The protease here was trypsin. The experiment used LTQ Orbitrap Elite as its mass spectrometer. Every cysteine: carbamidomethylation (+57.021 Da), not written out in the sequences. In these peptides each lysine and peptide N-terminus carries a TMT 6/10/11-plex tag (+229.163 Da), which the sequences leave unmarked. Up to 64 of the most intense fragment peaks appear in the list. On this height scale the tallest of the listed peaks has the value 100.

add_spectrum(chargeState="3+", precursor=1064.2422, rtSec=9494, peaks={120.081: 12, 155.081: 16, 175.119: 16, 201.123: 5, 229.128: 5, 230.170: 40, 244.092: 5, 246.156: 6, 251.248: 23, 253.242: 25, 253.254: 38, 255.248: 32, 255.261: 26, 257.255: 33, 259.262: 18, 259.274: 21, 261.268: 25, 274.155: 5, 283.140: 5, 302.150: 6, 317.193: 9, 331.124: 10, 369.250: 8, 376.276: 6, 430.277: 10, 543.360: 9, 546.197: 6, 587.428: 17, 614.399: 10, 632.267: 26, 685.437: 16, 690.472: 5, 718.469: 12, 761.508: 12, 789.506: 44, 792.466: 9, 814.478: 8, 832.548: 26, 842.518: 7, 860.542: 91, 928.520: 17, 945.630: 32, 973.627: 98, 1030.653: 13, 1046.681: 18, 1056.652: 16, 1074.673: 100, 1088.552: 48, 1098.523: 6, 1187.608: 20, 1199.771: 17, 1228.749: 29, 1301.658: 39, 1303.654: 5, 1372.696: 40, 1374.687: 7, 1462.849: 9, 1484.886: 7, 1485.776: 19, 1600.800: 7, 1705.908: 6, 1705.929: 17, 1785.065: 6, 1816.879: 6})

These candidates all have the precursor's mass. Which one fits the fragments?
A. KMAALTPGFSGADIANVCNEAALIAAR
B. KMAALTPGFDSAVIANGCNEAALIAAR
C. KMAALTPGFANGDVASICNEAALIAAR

Answer: A, KMAALTPGFSGADIANVCNEAALIAAR. The number of matched b and y ions is 23 for A, 17 for B and 17 for C.

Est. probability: 99%
Interpreted peaks:
immonium F 120.08
internal PG 155.08
y1 175.12
y2-NH3 229.13
whole tag 230.17
internal NE 244.09
y2 246.16
internal PGF 302.15
y3 317.19
internal SGAD 331.12
internal AALI 369.25
y4 430.28
y5 543.36
b1 587.43
y6 614.40
y7 685.44
a2 690.47
b2 718.47
a3 761.51
b3 789.51
y8 814.48
a4 832.55
b4 860.54
y9 928.52
a5 945.63
b5 973.63
a6 1046.68
b6 1074.67
y10 1088.55
b8 1228.75
y12 1301.66
y13 1372.70
b10 1462.85
y14 1485.78
y15 1600.80
b13 1705.93
Likely co-fragmented peptide: VETGIIKPGMVVTFAPANISTEVK, charge 3, m/z 1063.62; its peaks: y1 376.28, y5 792.47, b6 842.52, b7 1199.77, b10 1484.89